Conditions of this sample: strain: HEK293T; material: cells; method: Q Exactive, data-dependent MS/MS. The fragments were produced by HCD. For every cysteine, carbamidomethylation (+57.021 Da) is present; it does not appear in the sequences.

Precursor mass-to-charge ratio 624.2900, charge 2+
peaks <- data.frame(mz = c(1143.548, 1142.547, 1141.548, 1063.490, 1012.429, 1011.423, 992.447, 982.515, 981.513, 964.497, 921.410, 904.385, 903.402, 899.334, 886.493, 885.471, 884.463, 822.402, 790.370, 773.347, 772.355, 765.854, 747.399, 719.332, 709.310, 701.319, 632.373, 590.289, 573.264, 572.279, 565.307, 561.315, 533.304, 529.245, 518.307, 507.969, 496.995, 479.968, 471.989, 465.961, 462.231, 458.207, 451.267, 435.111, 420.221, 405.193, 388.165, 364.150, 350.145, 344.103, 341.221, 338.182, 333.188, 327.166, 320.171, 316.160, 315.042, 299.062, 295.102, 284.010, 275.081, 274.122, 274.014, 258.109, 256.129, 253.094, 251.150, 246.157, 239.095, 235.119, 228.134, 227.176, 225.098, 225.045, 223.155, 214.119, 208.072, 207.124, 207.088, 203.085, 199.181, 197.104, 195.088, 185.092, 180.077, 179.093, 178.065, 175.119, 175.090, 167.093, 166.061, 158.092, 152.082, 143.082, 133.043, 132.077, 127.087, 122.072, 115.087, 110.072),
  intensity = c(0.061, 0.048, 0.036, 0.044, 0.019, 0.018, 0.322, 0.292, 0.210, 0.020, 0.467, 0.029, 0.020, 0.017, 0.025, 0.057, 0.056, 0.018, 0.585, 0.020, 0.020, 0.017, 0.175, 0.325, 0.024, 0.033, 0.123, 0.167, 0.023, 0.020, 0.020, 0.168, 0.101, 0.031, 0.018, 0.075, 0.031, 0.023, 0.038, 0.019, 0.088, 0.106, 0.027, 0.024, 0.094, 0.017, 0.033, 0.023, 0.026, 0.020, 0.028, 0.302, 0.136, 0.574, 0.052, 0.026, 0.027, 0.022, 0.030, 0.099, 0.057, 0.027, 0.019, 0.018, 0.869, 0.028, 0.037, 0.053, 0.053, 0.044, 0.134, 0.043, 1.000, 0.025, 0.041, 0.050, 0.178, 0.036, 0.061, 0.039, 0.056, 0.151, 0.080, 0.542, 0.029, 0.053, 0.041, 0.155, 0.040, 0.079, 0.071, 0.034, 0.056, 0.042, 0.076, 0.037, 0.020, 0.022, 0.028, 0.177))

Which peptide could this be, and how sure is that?
(ac)-AAAAMAEQESAR (almost certain)

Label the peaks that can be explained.
mz,ion
115.087,int. AA-CO
143.082,int. AA
158.092,y1-NH3
175.090,int. AM-CO
175.119,y1
185.092,b2
203.085,int. AM
214.119,int. AAA
228.134,a3
246.157,y2
256.129,b3
258.109,int. EQ
274.122,int. AAM
316.160,y3-NH3
327.166,b4
333.188,y3
458.207,b5
462.231,y4
529.245,b6
572.279,y5-H2O
573.264,y5-NH3
590.289,y5
701.319,y6-H2O
719.332,y6
772.355,y7-H2O
773.347,y7-NH3
790.370,y7
903.402,y8-H2O
904.385,y8-NH3
921.410,y8
992.447,y9
1063.490,y10